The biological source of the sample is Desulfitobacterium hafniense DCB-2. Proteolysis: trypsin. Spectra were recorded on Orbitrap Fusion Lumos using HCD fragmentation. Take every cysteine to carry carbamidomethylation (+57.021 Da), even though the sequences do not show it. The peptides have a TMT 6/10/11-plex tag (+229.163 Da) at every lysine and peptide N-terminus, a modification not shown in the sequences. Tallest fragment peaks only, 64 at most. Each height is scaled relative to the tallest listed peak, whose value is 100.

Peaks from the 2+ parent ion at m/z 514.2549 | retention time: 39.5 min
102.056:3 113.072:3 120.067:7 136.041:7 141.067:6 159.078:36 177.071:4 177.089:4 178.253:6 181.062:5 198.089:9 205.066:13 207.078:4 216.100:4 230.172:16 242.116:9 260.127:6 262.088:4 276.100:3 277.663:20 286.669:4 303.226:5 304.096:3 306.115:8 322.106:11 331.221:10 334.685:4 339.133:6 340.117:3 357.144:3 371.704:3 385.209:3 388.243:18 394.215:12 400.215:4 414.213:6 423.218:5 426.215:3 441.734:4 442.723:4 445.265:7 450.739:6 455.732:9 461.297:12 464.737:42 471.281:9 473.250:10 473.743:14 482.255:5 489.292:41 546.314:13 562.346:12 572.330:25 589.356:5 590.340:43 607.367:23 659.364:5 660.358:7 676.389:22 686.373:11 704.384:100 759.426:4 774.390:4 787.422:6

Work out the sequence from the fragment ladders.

From precursor m/z 514.2549 and charge 2+, the neutral mass comes to 1026.495 Da.

b series (read from the N-terminus; start 1.007, a proton):
b1 331.221: +330.214 = T with the terminal +229.16
b2 388.243: +57.022 = G
b3 489.292: +101.049 = T
b4 590.340: +101.048 = T
b5 704.384: +114.044 = N
Between the last b ion and the whole peptide (MH+ - H2O): 305.11 = an unread stretch

So far the sequence reads TGTTN[gap 305.11], with masses in place of the unread parts.

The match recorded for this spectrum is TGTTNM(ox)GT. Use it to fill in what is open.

305.11 Da is M(ox)GT, whose residues add up to 305.105.
Peptide mass: 1026.485 Da (calculated).

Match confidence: confident, 99%
Identified fragments: 102.056 [y1-H2O+]; 120.067 [y1+]; 159.078 [y2-H2O+]; 177.071 [internal M(ox)G-CO]; 177.089 [y2+]; 198.089 [internal TN-H2O]; 205.066 [internal M(ox)G]; 216.100 [internal TN]; 230.172 [cleaved tag]; 260.127 [y3-CH4SO+]; 262.088 [internal NM(ox)]; 303.226 [a1+]; 306.115 [y3-H2O+]; 331.221 [b1+]; 388.243 [b2+]; 461.297 [a3+]; 471.281 [b3-H2O+]; 482.255 [precursor-CH4SO++]; 489.292 [b3+]; 562.346 [a4+]; 572.330 [b4-H2O+]; 590.340 [b4+]; 676.389 [a5+]; 686.373 [b5-H2O+]; 704.384 [b5+]; 787.422 [b6-CH4SO+]